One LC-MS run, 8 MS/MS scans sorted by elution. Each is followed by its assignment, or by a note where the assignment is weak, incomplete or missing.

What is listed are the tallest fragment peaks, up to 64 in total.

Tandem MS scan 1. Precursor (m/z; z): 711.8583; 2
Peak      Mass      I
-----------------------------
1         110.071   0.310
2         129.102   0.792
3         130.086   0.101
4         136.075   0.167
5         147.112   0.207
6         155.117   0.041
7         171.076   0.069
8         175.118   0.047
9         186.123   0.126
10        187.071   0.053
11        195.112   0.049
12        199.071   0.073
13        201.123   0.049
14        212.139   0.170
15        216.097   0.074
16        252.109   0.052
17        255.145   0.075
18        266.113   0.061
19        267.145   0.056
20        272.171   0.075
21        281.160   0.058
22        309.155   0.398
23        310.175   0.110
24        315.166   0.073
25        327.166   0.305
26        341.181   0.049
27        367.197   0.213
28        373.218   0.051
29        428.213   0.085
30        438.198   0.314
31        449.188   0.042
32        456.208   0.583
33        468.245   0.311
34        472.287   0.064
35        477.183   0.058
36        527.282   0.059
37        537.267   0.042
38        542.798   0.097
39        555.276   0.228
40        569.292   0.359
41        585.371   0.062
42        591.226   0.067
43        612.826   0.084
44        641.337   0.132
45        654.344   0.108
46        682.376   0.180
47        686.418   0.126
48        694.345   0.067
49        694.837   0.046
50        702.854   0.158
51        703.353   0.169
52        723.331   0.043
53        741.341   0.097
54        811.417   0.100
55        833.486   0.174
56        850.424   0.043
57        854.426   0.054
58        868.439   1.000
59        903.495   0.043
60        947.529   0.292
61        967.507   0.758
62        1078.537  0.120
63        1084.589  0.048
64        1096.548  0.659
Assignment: (+26)-DGKEVGEITTGYK
Assignment confidence: 0.90
Precursor error: -1.2 ppm | Share of listed intensity explained: 77%
Annotation: 129.102 [y1-H2O] | 130.086 [y1-NH3] | 136.075 [Y immonium] | 147.112 [y1] | 171.076 [a2] | 186.123 [GK internal] | 187.071 [GE internal] | 199.071 [b2] | 309.155 [b3-H2O] | 310.175 [y2] | 315.166 [GKE internal] | 327.166 [b3] | 367.197 [y3] | 428.213 [a4] | 438.198 [b4-H2O] | 456.208 [b4] | 468.245 [y4] | 527.282 [a5] | 537.267 [b5-H2O] | 555.276 [b5] | 569.292 [y5] | 612.826 [y11 2+] | 641.337 [y12 2+] | 682.376 [y6] | 702.854 [precursor-H2O 2+] | 703.353 [precursor-H2O 2+ iso1] | 723.331 [b7-H2O] | 741.341 [b7] | 811.417 [y7] | 850.424 [y8-H2O] | 854.426 [b8] | 868.439 [y8] | 967.507 [y9] | 1078.537 [y10-H2O] | 1096.548 [y10]

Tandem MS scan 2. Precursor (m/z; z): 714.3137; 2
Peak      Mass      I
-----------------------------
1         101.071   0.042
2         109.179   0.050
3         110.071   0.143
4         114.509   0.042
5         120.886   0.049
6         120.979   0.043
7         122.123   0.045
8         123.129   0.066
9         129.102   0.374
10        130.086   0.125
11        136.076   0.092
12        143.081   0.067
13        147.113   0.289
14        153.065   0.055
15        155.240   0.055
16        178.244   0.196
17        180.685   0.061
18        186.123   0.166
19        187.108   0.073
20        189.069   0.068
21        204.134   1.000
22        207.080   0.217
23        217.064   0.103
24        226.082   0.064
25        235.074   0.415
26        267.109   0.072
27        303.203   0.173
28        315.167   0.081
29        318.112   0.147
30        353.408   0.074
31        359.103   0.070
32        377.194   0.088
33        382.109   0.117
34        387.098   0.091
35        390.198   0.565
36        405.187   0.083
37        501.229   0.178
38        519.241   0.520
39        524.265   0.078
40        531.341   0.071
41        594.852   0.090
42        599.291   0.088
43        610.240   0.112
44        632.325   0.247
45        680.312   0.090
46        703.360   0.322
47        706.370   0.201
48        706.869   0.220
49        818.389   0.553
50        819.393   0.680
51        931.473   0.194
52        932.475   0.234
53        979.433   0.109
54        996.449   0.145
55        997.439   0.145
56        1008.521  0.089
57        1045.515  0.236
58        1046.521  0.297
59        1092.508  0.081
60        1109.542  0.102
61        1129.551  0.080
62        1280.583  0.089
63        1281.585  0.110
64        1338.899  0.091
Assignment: M(ox)SMNLDSLEGEGK as its M+1 isotope
Assignment confidence: 0.99
Chemical formula: C56H95N15O24S2 | Share of listed intensity explained: 40%
Annotation: 129.102 [y1-H2O] | 130.086 [y1-NH3] | 147.113 [y1] | 186.123 [y2-H2O] | 187.108 [y2-NH3] | 204.134 [y2] | 207.080 [a2] | 217.064 [b2-H2O] | 235.074 [b2] | 315.167 [y3-H2O] | 390.198 [y4] | 501.229 [y5-H2O] | 519.241 [y5] | 632.325 [y6]

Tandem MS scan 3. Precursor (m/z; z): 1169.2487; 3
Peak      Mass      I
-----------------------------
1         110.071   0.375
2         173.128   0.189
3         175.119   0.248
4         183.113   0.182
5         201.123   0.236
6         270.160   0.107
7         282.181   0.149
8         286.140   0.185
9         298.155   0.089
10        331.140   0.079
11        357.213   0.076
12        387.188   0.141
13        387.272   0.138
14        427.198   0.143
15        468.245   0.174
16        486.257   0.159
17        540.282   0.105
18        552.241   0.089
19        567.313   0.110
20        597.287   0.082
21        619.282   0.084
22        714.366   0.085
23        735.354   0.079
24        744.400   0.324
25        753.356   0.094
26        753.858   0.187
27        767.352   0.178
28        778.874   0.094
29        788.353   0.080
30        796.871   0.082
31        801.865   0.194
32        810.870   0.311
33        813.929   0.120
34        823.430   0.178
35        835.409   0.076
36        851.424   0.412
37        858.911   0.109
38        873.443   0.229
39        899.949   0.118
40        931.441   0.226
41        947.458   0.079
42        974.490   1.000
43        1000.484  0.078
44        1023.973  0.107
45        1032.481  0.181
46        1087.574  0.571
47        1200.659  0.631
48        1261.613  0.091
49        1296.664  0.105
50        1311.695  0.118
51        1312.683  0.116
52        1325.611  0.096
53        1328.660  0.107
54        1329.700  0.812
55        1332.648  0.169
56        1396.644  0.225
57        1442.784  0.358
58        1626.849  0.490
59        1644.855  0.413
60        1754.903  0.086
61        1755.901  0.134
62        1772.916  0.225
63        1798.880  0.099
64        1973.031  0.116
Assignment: VTVGEVEHPM(ox)TEAHSIQW(ox)IELITENNEVLR
Assignment confidence: 0.85
Chemical formula: C152H241N41O52S | Precursor error: +1.4 ppm | Share of listed intensity explained: 84%
Annotation: 110.071 [H immonium] | 173.128 [a2] | 175.119 [y1] | 183.113 [b2-H2O] | 201.123 [b2] | 282.181 [b3-H2O] | 286.140 [VGE internal] | 331.140 [QW(ox) internal] | 357.213 [b4] | 387.188 [TVGE internal] | 387.272 [y3] | 468.245 [b5-H2O] | 486.257 [b5] | 567.313 [b6-H2O] | 714.366 [b7] | 744.400 [y6] | 767.352 [b14 2+] | 801.865 [b15-H2O 2+] | 810.870 [b15 2+] | 813.929 [y13-H2O 2+] | 823.430 [a8] | 851.424 [b8] | 873.443 [y7] | 931.441 [b17 2+] | 974.490 [y8] | 1023.973 [b18-NH3 2+] | 1032.481 [b18 2+] | 1087.574 [y9] | 1200.659 [y10] | 1261.613 [b12-CH4SO] | 1311.695 [y11-H2O] | 1312.683 [y11-NH3] | 1325.611 [b12] | 1329.700 [y11] | 1332.648 [b13-CH4SO] | 1396.644 [b13] | 1442.784 [y12] | 1626.849 [y13-H2O] | 1644.855 [y13] | 1754.903 [y14-H2O] | 1755.901 [y14-NH3] | 1772.916 [y14] | 1973.031 [y16]

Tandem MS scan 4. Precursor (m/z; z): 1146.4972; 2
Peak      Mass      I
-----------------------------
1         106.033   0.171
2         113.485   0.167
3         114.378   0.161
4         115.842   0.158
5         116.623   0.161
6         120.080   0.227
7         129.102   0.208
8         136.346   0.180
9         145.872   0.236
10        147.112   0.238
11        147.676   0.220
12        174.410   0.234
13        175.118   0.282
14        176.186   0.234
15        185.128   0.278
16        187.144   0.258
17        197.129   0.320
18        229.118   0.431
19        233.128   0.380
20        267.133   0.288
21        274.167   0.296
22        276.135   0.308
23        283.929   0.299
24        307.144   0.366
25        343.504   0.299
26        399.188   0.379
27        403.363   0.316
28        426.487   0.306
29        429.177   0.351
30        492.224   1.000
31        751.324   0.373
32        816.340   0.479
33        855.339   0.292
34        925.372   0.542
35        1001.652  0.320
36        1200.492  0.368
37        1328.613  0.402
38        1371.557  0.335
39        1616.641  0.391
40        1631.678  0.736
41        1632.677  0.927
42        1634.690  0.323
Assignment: LDLTSMPYGNFQC(pam)C(cam)VGQC(cam)K
Assignment confidence: 0.75
Annotation: 120.080 [F immonium] | 129.102 [y1-H2O] | 147.112 [y1] | 229.118 [b2] | 307.144 [y2] | 492.224 [y4] | 751.324 [y6] | 816.340 [y13 2+] | 925.372 [y7] | 1200.492 [y9] | 1371.557 [y11] | 1631.678 [y13] | 1632.677 [y13 iso1]

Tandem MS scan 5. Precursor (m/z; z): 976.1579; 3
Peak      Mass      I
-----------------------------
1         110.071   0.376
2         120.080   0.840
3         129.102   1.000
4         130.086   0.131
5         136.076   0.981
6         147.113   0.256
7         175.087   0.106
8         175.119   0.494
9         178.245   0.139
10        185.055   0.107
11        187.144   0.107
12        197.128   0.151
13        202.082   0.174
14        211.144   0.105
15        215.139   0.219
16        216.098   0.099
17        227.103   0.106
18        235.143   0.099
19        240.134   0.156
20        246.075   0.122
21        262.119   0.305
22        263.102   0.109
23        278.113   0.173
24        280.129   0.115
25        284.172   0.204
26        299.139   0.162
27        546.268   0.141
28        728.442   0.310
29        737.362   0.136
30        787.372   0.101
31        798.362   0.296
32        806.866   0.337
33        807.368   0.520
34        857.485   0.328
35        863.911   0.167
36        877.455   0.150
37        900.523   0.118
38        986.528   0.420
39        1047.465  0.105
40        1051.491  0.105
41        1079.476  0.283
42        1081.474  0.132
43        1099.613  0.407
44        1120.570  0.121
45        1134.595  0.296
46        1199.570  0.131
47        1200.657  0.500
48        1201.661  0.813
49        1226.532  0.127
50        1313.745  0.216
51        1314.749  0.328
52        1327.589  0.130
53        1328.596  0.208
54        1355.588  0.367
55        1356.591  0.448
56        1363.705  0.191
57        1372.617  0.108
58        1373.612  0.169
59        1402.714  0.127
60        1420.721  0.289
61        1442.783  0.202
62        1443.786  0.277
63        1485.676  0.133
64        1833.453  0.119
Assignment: SNDGGLSRYEFEKEITLEEAQQLLR as its M+1 isotope
Assignment confidence: 0.99
Chemical formula: C126H201N35O45 | Share of listed intensity explained: 57%
Annotation: 120.080 [F immonium] | 136.076 [Y immonium] | 175.119 [y1] | 185.055 [b2-NH3] | 187.144 [IT-CO internal] | 197.128 [IT-H2O internal] | 202.082 [b2] | 215.139 [IT internal] | 728.442 [y6] | 787.372 [b8] | 806.866 [b14 2+] | 807.368 [b14 2+ iso1] | 857.485 [y7] | 986.528 [y8] | 1079.476 [b10] | 1099.613 [y9] | 1200.657 [y10] | 1201.661 [y10 iso1] | 1313.745 [y11] | 1314.749 [y11 iso1] | 1327.589 [a12] | 1328.596 [a12 iso1] | 1355.588 [b12] | 1356.591 [b12 iso1] | 1442.783 [y12] | 1443.786 [y12 iso1]

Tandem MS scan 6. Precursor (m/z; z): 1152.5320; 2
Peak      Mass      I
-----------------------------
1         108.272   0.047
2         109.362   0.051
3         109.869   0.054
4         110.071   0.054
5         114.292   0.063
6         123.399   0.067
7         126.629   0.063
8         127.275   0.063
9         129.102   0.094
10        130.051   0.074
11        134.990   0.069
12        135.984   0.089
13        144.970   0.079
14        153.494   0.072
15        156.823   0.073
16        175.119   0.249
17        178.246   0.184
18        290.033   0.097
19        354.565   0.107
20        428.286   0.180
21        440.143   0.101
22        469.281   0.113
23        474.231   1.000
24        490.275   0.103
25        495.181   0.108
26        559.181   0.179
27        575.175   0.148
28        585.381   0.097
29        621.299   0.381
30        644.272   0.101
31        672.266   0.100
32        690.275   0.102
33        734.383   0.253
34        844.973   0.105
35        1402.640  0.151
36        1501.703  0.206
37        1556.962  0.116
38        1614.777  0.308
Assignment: EDAM(ox)GGILVM(diox)NDYILFPSDR
Assignment confidence: 0.40
Annotation: 175.119 [y1] | 474.231 [y4] | 559.181 [b6-H2O] | 621.299 [y5] | 672.266 [b7-H2O] | 690.275 [b7] | 734.383 [y6] | 1402.640 [y11] | 1501.703 [y12] | 1614.777 [y13]

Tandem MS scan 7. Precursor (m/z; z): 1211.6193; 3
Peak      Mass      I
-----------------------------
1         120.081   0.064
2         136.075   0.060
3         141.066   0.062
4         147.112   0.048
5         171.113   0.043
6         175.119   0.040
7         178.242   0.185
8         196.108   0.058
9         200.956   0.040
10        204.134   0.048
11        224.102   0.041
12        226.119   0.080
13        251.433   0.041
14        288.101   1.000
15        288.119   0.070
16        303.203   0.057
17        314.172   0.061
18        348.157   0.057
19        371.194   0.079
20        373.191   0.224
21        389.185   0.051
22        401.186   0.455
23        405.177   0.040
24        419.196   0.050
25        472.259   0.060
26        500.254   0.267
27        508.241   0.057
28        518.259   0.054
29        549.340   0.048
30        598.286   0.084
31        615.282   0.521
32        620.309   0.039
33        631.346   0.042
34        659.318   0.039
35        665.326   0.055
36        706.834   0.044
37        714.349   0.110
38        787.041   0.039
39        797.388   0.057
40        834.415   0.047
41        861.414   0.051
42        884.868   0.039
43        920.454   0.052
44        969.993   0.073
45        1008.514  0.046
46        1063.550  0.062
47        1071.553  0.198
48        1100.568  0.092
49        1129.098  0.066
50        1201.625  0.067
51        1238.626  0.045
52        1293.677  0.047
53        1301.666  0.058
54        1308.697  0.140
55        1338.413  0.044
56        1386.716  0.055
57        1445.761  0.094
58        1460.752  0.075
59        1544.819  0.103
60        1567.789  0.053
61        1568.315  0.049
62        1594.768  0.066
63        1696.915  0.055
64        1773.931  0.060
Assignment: (+26)-GGM(ox)IVDVFGIEAFLPGSQIDVHPIRDYDVFVGK
Assignment confidence: 0.90
Precursor error: -0.7 ppm | Share of listed intensity explained: 68%
Annotation: 120.081 [F immonium] | 136.075 [Y immonium] | 141.066 [b2] | 147.112 [y1] | 171.113 [GI internal] | 204.134 [y2] | 224.102 [b3-CH4SO] | 288.101 [b3] | 303.203 [y3] | 314.172 [VDV internal] | 348.157 [EAF internal] | 371.194 [GIEA internal] | 373.191 [a4] | 401.186 [b4] | 419.196 [DVFG internal] | 472.259 [a5] | 500.254 [b5] | 549.340 [y5] | 598.286 [PGSQID internal] | 615.282 [b6] | 714.349 [b7] | 861.414 [b8] | 1071.553 [y19 2+] | 1201.625 [y21 2+] | 1301.666 [y23 2+] | 1308.697 [y11] | 1386.716 [y25 2+] | 1445.761 [y12] | 1544.819 [y13]

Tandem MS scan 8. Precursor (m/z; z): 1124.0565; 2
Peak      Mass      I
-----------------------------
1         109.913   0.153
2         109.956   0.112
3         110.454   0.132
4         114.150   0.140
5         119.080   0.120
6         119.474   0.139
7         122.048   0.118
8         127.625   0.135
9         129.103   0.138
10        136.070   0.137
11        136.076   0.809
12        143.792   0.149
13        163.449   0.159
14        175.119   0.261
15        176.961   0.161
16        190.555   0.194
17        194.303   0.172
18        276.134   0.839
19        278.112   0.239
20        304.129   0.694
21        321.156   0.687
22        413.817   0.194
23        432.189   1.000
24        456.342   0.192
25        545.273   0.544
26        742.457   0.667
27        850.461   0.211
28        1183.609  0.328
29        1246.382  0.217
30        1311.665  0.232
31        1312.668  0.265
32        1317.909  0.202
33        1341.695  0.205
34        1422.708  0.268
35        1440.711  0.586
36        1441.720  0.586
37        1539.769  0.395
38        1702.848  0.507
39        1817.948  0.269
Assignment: (+26)-NYQLYVEQYYDLLNLNR
Assignment confidence: 0.85
Precursor error: -1.0 ppm | Share of listed intensity explained: 64%
Annotation: 136.076 [Y immonium] | 175.119 [y1] | 276.134 [a2] | 304.129 [b2] | 432.189 [b3] | 545.273 [b4] | 742.457 [y6] | 1183.609 [y9] | 1311.665 [y10] | 1312.668 [y10 iso1] | 1422.708 [y11-H2O] | 1440.711 [y11] | 1441.720 [y11 iso1] | 1539.769 [y12] | 1702.848 [y13]

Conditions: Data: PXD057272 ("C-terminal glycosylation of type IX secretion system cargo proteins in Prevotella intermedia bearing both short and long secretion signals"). Organism of origin: Prevotella intermedia ATCC 25611 = DSM 20706. Recorded for this sample: strain: ATCC 25611; medium: brain-heart infusion and tryptic soy broth with hemin, vitamin K and cysteine; time: 24 h growth. Proteolysis was carried out with trypsin. The measurements were made on Orbitrap Fusion Lumos.